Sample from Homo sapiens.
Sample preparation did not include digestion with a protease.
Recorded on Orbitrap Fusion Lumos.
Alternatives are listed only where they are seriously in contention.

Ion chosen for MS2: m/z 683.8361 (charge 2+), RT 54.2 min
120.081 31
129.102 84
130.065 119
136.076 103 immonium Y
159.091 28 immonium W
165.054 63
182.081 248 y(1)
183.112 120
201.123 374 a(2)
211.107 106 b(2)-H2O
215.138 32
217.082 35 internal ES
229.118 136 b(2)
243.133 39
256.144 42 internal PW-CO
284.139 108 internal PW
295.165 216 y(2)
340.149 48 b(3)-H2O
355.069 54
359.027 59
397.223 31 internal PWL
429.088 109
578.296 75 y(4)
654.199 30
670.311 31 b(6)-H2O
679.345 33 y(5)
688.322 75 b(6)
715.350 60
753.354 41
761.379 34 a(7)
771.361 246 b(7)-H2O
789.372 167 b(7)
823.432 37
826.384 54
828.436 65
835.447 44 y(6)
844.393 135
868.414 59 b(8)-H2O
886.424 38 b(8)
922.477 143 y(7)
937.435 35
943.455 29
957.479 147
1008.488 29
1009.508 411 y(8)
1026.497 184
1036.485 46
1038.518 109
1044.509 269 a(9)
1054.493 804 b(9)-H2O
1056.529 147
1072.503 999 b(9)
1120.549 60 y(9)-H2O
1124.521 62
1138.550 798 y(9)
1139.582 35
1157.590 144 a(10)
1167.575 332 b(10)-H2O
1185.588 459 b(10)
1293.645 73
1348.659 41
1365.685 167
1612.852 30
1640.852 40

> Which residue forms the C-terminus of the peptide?
Y, that is, tyrosine.

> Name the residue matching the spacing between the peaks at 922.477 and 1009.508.
That is a gap of 87.031, so it matches serine (S) (residue mass 87.032).

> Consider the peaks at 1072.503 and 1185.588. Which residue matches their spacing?
The spacing of 113.085 matches leucine or isoleucine (L/I), whose residue mass is 113.084.

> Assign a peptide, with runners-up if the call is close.
EVESSRTPWLY, 0.99

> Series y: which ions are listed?
y1, y2, y4, y5, y6, y7, y8 and y9.

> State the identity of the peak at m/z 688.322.
m/z: 688.322 | Ion: b(6) | Description: the first 6 residues (EVESSR), charge 1+

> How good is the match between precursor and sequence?
The theoretical m/z is 683.8355, which gives an error of +0.9 ppm.

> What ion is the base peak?
m/z 1072.503 is due to b(9), that is, the first 9 residues (EVESSRTPW), charge 1+.